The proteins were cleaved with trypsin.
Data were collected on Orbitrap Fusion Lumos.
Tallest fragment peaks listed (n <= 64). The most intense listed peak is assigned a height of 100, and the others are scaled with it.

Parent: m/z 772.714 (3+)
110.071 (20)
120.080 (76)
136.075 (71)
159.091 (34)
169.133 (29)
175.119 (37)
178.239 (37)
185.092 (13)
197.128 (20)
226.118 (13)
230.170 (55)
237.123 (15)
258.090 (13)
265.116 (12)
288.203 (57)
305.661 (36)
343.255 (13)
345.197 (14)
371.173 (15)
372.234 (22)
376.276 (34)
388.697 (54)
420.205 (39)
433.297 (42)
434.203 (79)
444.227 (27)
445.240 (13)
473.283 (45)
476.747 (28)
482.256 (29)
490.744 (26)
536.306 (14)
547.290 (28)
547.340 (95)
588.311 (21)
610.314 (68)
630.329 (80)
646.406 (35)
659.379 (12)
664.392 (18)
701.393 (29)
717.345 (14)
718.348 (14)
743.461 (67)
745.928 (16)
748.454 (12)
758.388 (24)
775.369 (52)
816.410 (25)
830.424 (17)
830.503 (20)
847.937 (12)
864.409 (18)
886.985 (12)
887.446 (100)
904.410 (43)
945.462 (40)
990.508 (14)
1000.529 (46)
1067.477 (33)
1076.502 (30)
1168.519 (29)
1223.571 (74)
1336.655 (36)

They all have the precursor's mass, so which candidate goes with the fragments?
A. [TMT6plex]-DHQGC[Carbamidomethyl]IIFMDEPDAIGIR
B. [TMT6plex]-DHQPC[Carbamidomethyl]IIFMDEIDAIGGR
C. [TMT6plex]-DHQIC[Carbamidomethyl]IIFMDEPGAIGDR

Answer B: [TMT6plex]-DHQPC[Carbamidomethyl]IIFMDEIDAIGGR.

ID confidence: very strong, 99%
Peak assignments:
175.119	y1
473.283	y5
588.311	y6
701.393	y7
945.462	y9
1076.502	y10
1223.571	y11
1336.655	y12
345.197	b1
482.256	b2
610.314	b3
305.661	b3 2+
434.203	b5 2+
490.744	b6 2+
547.290	b7 2+
371.173	int(PC[Carbamidomethyl]I)
110.071	imm. H
120.080	imm. F
230.170	intact tag